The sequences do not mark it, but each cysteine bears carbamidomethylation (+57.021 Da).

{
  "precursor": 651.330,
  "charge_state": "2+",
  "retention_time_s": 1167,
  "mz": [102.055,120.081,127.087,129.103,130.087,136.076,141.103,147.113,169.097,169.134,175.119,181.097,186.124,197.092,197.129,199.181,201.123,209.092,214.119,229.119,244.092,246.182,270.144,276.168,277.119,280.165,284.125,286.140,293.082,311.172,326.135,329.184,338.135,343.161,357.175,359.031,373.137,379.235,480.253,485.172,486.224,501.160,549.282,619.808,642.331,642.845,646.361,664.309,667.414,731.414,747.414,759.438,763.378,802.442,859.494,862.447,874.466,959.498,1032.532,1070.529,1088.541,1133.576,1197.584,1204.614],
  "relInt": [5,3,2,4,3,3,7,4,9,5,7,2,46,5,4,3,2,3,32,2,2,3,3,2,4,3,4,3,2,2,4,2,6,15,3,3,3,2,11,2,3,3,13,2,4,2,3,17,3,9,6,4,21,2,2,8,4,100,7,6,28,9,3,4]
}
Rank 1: NVEPVVDCLTR - 99%
Mods: only the fixed ones; Monoisotopic mass: 1300.6445 Da; Share of listed intensity explained: 67%; Backbone bonds with an ion: 8 of 10; Source protein: Methyltransferase, putative (VC_A0832, Q9KLB4); Residues: 99-109; Precursor neutral mass: 1300.645 Da
Peak labels: 102.06 (Imm-E); 169.13 (int(PV-CO)); 175.12 (y1); 186.12 (a2); 197.09 (b2-NH3); 197.13 (int(PV)); 201.12 (int(VE-CO)); 214.12 (b2); 229.12 (int(VE)); 276.17 (y2); 326.14 (b3-NH3); 343.16 (b3); 480.25 (y8^2); 549.28 (y4); 664.31 (y5); 763.38 (y6); 862.45 (y7); 959.50 (y8); 1070.53 (y9-H2O); 1088.54 (y9)

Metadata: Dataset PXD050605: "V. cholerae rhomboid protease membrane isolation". The biological source of the sample is Vibrio cholerae O1 biovar El Tor str. N16961. Conditions of this sample: strain: N16961; material: membrane fraction; fraction: gel band 10. The peptides come from proteins digested with trypsin. The peptides were measured on Orbitrap Fusion Lumos.